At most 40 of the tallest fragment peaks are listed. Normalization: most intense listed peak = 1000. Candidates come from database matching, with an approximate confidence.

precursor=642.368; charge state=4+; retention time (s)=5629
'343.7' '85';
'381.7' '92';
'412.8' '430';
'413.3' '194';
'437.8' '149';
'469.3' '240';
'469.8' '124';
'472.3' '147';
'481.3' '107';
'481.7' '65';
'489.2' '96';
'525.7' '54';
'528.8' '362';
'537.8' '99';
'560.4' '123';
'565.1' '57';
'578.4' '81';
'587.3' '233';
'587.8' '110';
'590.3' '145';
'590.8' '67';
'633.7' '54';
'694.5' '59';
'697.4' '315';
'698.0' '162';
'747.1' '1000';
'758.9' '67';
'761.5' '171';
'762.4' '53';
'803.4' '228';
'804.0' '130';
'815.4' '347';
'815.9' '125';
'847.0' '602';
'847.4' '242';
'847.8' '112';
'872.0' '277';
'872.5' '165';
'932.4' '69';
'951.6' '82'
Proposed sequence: (+304.21)-ALASGGLSLVDVELLPTHGGSIR
Conf.: 0.99
PTMs: a TMTpro tag on the N-terminus
Calculated mass: 2565.4451 Da
Intensity explained: 60%
Bond coverage: 11 of 22
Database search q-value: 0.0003
From protein: Methyltransferase, putative (KY5_0156c, A0A291Q106)
Protein positions: 232-254
Organism: Streptomyces formicae
Precursor neutral mass: 2565.443 Da
Matched peaks: y8++ (412.8), y9++ (469.3), y10++ (525.7), y11++ (590.3), y13++ (697.4), y14++ (747.1), y15++ (803.4), y16++ (847.0), y16+++ (565.1), y18++ (932.4), b3 (560.4), b6 (761.5), b12++ (694.5), b13++ (758.9), b14++ (815.4), b15++ (872.0), y19-H2O++ (951.6), y5 or b2 (489.2), b6 isotope (762.4)

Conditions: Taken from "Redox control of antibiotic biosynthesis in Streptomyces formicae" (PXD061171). Source species: Streptomyces formicae. Recorded for this sample: material: whole-cell biomass; medium: SFM agar; time: 5 days growth. Proteolytic enzyme: trypsin. Fragmentation by CID; spectra measured on Orbitrap Eclipse. MS2 resolution: low (0.5 m/z tolerance).